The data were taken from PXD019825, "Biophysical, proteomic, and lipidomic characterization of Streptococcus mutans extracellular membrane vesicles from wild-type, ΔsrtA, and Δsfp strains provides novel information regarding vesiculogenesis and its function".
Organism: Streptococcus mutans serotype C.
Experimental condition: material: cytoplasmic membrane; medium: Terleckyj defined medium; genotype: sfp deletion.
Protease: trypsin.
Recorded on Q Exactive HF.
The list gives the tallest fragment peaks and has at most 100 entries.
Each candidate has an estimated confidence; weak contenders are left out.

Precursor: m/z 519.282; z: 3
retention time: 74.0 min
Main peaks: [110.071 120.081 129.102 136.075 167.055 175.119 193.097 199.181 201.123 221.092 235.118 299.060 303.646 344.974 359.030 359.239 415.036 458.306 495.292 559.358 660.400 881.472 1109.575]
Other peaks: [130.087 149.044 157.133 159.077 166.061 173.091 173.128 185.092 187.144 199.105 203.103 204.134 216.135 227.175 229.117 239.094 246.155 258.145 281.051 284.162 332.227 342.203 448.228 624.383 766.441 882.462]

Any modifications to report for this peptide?
None.

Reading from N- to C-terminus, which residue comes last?
K, lysine.

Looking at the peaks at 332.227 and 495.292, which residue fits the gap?
A residue mass of 163.063, that of tyrosine (Y), matches the observed gap of 163.065.

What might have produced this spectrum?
{"GYLIDLDGTIYKGK": "99%"}

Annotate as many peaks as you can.
129.102 y1-18 | 130.087 y1-17 | 136.075 Imm-Y | 193.097 a2 | 204.134 y2 | 221.092 b2 | 332.227 y3 | 342.203 int(LID) | 495.292 y4 | 766.441 y7 | 881.472 y8 | 1109.575 y10

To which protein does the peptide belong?
TIGR01457 family HAD-type hydrolase (IGS65_001570, A0AAX1K330), residues 5 to 18.

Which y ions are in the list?
y2, y3, y4, y7, y8 and y10.

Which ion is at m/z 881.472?
The ion at m/z 881.472 is y8, corresponding to the last 8 residues (DGTIYKGK), charge 1+.